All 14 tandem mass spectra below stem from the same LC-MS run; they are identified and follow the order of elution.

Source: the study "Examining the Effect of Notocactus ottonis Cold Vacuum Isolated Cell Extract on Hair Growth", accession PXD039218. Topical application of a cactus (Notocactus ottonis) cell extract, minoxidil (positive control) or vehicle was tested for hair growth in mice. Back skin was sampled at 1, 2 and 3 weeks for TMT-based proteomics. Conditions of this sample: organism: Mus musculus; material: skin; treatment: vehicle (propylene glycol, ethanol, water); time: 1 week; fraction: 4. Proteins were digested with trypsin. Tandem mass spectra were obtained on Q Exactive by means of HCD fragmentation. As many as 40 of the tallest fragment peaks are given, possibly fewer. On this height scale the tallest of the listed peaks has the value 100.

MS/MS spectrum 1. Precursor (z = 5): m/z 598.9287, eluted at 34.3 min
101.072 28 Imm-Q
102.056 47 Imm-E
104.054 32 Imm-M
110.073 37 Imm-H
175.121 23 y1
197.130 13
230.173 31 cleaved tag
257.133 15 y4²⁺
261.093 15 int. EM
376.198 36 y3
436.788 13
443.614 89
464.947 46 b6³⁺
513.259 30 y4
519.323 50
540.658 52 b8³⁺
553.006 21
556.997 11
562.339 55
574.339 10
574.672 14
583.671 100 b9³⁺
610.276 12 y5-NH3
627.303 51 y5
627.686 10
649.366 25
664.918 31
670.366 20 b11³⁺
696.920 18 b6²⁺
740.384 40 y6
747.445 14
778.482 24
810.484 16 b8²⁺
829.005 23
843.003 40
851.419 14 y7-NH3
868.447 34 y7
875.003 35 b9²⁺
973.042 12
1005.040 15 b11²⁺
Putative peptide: [+229.1629]-K[+229.1629]K[+229.1629]M[+15.9949]EGDLNEMEIQLNHSNR as its M+1 isotope (99%)
Molecular formula: C117[13C]12H216N33[15N]3O40S2
Theoretical neutral mass: 2988.5730 Da
Bond coverage: 10 of 18
Measured neutral mass: 2989.607 Da (M+1 peak)

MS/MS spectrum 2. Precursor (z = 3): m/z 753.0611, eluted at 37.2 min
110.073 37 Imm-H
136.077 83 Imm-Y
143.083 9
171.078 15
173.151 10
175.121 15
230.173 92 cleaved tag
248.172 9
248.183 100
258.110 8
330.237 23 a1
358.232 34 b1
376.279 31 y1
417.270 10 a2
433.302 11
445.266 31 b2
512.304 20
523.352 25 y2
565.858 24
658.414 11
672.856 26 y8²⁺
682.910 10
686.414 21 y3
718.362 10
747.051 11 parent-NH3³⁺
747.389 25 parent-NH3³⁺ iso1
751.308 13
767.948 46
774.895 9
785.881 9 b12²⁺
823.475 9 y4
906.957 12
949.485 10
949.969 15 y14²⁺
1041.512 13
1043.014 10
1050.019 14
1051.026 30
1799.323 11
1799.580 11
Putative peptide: [+229.1629]-QSPASPDRDYSHYFK[+229.1629] as its M+1 isotope (99%)
Molecular formula: C96[13C]8H152N24[15N]2O30
Theoretical neutral mass: 2255.1377 Da
Bond coverage: 7 of 14
Protein: Keratin, type I cytoskeletal 15 (Krt15, Q61414)
Measured neutral mass: 2256.161 Da (M+1 peak)

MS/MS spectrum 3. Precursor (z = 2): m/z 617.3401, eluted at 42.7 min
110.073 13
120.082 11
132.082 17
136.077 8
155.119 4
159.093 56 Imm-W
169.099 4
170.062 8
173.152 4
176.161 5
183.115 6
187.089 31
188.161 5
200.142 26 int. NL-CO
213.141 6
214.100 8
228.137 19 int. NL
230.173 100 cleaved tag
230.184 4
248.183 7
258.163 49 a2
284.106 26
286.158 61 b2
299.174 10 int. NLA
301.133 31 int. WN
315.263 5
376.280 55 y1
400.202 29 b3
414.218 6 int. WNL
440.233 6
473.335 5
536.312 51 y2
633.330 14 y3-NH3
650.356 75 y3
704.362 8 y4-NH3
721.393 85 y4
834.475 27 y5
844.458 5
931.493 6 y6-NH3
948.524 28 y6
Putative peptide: VWNLANC[+57.0215]K[+229.1629] (99%)
Molecular formula: C52[13C]4H89N14[15N]O14S
Theoretical neutral mass: 1232.6539 Da
Error: +9.5 ppm
Bond coverage: 6 of 7
Protein: Small ribosomal subunit protein RACK1 (Rack1, P68040)
Measured neutral mass: 1232.666 Da

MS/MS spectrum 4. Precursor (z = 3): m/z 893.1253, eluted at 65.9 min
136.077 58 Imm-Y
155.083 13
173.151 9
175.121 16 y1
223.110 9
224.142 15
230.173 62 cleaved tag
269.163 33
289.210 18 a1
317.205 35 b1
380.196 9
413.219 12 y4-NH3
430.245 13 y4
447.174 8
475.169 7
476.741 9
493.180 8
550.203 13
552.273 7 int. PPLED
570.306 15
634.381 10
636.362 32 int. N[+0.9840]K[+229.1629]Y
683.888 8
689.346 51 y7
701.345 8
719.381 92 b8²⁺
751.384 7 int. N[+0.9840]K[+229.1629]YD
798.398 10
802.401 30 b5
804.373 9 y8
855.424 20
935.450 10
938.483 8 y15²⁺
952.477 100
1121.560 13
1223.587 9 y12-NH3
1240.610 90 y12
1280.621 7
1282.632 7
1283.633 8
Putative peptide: [+229.1629]-SPWSN[+0.9840]K[+229.1629]YDPPLEDGAMPSAR (90%)
Molecular formula: C113[13C]8H183N27[15N]2O37S
Theoretical neutral mass: 2676.3259 Da
Error: +10.5 ppm
Bond coverage: 7 of 19
Protein: F-actin-capping protein subunit beta (Capzb, P47757)
Measured neutral mass: 2676.354 Da

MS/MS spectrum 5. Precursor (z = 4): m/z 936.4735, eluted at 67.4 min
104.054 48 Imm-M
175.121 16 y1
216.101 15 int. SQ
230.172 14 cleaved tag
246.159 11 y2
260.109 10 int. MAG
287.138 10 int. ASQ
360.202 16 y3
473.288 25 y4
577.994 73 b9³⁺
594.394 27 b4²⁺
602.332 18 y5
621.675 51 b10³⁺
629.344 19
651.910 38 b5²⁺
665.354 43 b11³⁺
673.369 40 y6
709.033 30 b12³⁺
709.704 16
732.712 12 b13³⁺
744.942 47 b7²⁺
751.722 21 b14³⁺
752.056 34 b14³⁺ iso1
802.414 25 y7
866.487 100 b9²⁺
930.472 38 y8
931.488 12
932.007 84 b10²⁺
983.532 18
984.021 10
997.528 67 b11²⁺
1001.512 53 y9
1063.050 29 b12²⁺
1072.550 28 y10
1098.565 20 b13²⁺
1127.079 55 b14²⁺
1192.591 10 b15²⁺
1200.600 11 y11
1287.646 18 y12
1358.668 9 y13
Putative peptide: [+229.1629]-K[+229.1629]K[+229.1629]QDDADQDMMMAGMASQAAQEAELNAR as its M+1 isotope (99%)
Molecular formula: C144[13C]12H260N41[15N]3O53S4
Theoretical neutral mass: 3740.8199 Da
Bond coverage: 22 of 27
Protein: Laminin subunit gamma-1 (Lamc1, F8VQJ3)
Measured neutral mass: 3741.865 Da (M+1 peak)

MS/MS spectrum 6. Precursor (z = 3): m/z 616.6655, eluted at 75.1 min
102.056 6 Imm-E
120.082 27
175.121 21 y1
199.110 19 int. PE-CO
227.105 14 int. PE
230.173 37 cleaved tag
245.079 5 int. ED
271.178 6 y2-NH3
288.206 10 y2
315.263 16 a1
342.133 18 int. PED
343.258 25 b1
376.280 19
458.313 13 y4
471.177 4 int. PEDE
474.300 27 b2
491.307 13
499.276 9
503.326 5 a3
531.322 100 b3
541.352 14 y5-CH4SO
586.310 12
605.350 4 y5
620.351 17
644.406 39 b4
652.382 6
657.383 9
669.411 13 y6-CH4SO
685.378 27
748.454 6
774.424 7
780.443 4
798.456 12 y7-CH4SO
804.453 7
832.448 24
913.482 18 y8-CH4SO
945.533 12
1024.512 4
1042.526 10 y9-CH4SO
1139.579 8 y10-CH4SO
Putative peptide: [+229.1629]-IMGIPEDEQM[+15.9949]GLLR as its M+1 isotope (98%)
Molecular formula: C76[13C]4H136N19[15N]O25S2
Theoretical neutral mass: 1845.9531 Da
Bond coverage: 8 of 13
Protein: Myosin-9 (Myh9, Q8VDD5)
Measured neutral mass: 1846.975 Da (M+1 peak)

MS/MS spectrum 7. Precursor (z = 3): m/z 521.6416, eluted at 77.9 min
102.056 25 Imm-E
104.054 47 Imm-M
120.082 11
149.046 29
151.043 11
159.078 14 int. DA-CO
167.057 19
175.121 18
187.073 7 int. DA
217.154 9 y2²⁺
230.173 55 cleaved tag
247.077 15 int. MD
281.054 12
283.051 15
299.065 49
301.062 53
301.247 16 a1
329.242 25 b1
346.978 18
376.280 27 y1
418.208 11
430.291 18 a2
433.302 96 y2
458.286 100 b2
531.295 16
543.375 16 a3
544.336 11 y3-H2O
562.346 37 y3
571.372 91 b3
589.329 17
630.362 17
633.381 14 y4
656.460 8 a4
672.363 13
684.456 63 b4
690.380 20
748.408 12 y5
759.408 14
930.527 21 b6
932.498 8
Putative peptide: [+229.1629]-VELLMDAEGK[+229.1629] (90%)
Molecular formula: C63[13C]8H121N13[15N]2O21S
Theoretical neutral mass: 1561.8791 Da
Error: +15.2 ppm
Bond coverage: 9 of 9
Protein: Heterogeneous nuclear ribonucleoprotein M (Hnrnpm, Q9D0E1)
Measured neutral mass: 1561.903 Da

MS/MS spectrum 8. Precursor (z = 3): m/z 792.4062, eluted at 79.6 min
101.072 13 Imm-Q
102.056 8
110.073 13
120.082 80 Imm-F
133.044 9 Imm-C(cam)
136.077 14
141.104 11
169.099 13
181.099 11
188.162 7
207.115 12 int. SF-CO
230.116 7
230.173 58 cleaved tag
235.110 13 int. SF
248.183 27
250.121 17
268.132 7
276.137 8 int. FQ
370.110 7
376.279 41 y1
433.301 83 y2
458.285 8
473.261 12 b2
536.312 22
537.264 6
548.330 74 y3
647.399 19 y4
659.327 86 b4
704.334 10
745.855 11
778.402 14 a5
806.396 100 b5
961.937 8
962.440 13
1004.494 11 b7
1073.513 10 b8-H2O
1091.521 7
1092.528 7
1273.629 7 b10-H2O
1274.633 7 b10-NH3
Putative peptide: [+229.1629]-QDADFPTSLSFQC[+57.0215]VN[+0.9840]GK[+229.1629] as its M+2 isotope (85%); alternatively another sequence or form (15%)
Molecular formula: C98[13C]8H163N23[15N]2O34S
Theoretical neutral mass: 2372.1724 Da
Bond coverage: 8 of 16
Protein: Complement factor I (Cfi, Q61129)
Measured neutral mass: 2374.197 Da (M+2 peak)

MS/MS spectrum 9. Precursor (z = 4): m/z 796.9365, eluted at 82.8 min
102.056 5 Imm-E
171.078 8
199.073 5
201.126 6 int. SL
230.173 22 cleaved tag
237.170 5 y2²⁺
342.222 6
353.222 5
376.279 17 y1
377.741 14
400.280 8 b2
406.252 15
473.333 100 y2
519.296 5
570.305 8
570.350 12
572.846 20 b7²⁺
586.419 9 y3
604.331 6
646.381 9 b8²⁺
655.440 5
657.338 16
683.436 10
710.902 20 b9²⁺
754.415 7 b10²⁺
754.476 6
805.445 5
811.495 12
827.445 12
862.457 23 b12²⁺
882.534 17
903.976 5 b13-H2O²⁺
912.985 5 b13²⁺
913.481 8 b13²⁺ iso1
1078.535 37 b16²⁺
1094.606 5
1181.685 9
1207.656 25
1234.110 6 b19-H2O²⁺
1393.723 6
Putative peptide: [+229.1629]-IGGSK[+229.1629]QDFESTDTSEDIESLIPK[+229.1629] as its M+1 isotope (99%)
Molecular formula: C130[13C]12H230N29[15N]3O49
Theoretical neutral mass: 3182.6803 Da
Bond coverage: 11 of 22
Protein: Protein POF1B (Pof1b, Q8K4L4)
Measured neutral mass: 3183.717 Da (M+1 peak)

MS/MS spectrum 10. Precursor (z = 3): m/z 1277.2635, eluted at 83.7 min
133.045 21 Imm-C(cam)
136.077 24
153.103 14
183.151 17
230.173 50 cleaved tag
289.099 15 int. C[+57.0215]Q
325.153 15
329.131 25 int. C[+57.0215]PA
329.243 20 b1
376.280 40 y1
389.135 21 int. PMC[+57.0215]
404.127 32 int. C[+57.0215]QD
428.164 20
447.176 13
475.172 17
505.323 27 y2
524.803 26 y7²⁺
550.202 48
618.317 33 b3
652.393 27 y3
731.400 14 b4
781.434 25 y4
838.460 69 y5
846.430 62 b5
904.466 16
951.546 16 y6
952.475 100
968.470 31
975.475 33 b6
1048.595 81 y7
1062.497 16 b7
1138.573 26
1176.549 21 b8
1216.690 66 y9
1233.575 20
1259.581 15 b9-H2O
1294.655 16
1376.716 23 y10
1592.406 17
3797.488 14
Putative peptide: [+229.1629]-VC[+57.0215]ELDESNTPMC[+57.0215]VC[+57.0215]QDPTSC[+57.0215]PAPIGEFEK[+229.1629] as its M+1 isotope (98%)
Molecular formula: C154[13C]8H256N38[15N]2O56S5
Theoretical neutral mass: 3827.7227 Da
Bond coverage: 16 of 28
Protein: SPARC (Sparc, P07214)
Measured neutral mass: 3828.769 Da (M+1 peak)

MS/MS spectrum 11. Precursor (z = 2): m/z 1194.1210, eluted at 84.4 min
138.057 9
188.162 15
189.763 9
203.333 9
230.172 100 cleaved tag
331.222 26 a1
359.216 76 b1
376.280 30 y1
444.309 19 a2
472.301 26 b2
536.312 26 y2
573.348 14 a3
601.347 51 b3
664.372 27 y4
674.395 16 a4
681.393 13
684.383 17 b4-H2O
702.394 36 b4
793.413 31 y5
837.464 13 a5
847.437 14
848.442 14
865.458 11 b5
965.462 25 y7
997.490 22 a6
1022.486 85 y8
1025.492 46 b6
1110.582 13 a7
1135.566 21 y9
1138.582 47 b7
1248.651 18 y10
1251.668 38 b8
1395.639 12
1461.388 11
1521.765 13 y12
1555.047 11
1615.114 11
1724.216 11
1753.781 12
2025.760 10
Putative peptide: [+229.1629]-EIETYC[+57.0215]LLIGGDEGAC[+57.0215]K[+229.1629] as its M+1 isotope (99%)
Molecular formula: C97[13C]8H170N22[15N]2O34S2
Theoretical neutral mass: 2385.1962 Da
Bond coverage: 14 of 16
Protein: Keratin, type I cytoskeletal 25 (Krt25, Q8VCW2)
Measured neutral mass: 2386.227 Da (M+1 peak)

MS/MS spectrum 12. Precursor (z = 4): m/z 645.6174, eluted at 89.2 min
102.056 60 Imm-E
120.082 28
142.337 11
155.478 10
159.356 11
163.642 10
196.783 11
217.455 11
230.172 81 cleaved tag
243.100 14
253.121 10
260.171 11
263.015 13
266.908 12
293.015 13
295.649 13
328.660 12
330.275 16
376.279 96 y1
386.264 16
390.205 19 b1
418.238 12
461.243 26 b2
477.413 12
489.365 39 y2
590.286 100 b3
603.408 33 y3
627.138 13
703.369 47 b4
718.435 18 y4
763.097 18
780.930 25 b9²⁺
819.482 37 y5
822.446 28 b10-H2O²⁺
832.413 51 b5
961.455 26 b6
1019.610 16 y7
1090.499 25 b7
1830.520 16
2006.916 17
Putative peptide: [+229.1629]-C[+57.0215]AELEEELK[+229.1629]TVTN[+0.9840]NLK[+229.1629] (95%); alternatively [+229.1629]-C[+57.0215]AELEEELK[+229.1629]TVTNN[+0.9840]LK[+229.1629] (5%)
Molecular formula: C103[13C]12H194N23[15N]3O37S
Theoretical neutral mass: 2578.4133 Da
Error: +10.5 ppm
Bond coverage: 13 of 15
Protein: Tropomyosin alpha-1 chain (Tpm1, P58771)
Measured neutral mass: 2578.440 Da

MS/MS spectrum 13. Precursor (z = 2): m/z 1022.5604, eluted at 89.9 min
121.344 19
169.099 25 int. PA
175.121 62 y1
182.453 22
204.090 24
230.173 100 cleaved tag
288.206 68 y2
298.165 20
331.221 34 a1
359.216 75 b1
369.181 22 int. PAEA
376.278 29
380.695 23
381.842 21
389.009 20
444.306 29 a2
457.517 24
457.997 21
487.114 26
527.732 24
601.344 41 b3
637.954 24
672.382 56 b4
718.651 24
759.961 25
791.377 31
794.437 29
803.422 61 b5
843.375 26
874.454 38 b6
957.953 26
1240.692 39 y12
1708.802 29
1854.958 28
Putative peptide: [+229.1629]-ELEAMALGTPAEAIEIR as its M+1 isotope (90%)
Molecular formula: C86[13C]4H152N21[15N]O29S
Theoretical neutral mass: 2042.0921 Da
Bond coverage: 7 of 16
Measured neutral mass: 2043.106 Da (M+1 peak)

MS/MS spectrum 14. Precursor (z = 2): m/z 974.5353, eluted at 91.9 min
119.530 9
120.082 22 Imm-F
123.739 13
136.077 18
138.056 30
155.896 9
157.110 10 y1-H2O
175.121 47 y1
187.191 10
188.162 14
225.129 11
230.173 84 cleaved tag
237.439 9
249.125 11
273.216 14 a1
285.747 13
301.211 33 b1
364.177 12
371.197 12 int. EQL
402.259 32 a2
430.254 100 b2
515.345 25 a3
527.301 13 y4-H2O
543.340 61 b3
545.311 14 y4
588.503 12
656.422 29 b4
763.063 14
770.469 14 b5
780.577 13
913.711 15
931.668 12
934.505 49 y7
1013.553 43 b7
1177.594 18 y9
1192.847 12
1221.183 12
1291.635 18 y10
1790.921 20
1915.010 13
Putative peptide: [+229.1629]-AEIINQDLFEQLER as its M+1 isotope (99%)
Molecular formula: C83[13C]4H140N21[15N]O28
Theoretical neutral mass: 1946.0312 Da
Bond coverage: 8 of 13
Protein: Epiplakin (Eppk1, Q8R0W0)
Measured neutral mass: 1947.056 Da (M+1 peak)